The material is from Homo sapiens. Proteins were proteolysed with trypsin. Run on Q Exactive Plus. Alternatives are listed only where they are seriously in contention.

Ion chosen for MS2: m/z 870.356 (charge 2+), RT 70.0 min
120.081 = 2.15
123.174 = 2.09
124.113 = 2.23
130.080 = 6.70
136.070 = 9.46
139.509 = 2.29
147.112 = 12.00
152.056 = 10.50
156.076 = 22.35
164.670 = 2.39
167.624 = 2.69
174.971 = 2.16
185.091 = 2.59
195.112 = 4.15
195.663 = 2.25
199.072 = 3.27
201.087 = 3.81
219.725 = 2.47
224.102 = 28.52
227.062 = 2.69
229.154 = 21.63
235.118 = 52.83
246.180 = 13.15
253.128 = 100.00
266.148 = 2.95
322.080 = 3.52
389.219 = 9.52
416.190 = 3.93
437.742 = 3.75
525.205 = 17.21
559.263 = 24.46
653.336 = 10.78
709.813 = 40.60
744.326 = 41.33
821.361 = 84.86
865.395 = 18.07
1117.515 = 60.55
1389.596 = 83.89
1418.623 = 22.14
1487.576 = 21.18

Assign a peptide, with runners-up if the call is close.
GPS(ph)WDPFRDWYPH [confident, 99%]

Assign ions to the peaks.
120.081: immonium F, 156.076: y1, 224.102: b3-H3PO4, 235.118: y2-H2O, 253.128: y2, 322.080: b3, 416.190: y3, 525.205: b5-H3PO4, 559.263: y8(2+), 709.813: y10(2+), 744.326: y11-H3PO4(2+), 821.361: p-H3PO4(2+), 865.395: int. PFRDWY, 1117.515: y8, 1389.596: b11-H3PO4, 1418.623: y10, 1487.576: b11

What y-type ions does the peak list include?
y1, y2, y3, y8 and y10.

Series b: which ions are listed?
b3 and b11.

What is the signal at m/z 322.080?
The m/z 322.080 peak is b3, meaning the first 3 residues (GPS), charge 1+.

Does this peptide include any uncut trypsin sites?
1; cleavage was missed after R8.